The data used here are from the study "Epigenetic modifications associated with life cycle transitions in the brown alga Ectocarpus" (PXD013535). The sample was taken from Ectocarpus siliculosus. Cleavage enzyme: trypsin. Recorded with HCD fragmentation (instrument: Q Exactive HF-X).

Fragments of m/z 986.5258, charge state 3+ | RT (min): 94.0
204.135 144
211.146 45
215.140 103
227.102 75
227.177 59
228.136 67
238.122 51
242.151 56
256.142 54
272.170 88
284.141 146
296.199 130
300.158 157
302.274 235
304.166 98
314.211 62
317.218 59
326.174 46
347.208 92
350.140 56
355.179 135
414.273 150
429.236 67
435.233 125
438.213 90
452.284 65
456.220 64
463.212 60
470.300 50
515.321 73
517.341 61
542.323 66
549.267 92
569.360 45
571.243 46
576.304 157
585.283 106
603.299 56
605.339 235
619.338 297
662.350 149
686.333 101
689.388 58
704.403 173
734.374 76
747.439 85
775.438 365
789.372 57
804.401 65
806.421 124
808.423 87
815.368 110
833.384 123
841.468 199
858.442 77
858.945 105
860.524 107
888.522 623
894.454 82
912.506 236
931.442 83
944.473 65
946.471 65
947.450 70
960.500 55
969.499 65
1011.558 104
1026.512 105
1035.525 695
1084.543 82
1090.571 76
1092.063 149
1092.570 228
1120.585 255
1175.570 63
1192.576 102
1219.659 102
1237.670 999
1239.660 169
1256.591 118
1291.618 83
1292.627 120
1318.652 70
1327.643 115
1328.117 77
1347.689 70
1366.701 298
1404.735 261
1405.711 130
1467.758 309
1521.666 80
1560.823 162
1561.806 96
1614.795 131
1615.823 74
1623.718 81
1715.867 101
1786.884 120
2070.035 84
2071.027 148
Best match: AKFSDLLIPWATFTEPEVAHVGLYPR (prob. 99%)
Elemental formula: C141H209N33O37; Calculated monoisotopic mass: 2956.5487 Da; Bond coverage: 17 of 25; From protein: Mercuric reductase A (Esi_0098_0083, D7G9I3); Residues: 259-284
Fragment ions:
272.170,y2
435.233,y3
605.339,y5
704.403,y6
841.468,y7
912.506,y8
1011.558,y9
1237.670,y11
619.338,y11++
1366.701,y12
1467.758,y13
734.374,y13++
1715.867,y15
858.442,y15++
1786.884,y16
2070.035,y18
1035.525,y18++
1092.063,y19++
347.208,b3
549.267,b5
662.350,b6
775.438,b7
888.522,b8
1219.659,y11-H2O
1026.512,y18-H2O++
747.439,a7
860.524,a8
227.102,internal EP
227.177,internal LL
256.142,internal PW-CO
284.141,internal PW
326.174,internal PEV
429.236,internal SDLL
858.945,y15++ M+1
1092.570,y19++ M+1
2071.027,y18 M+1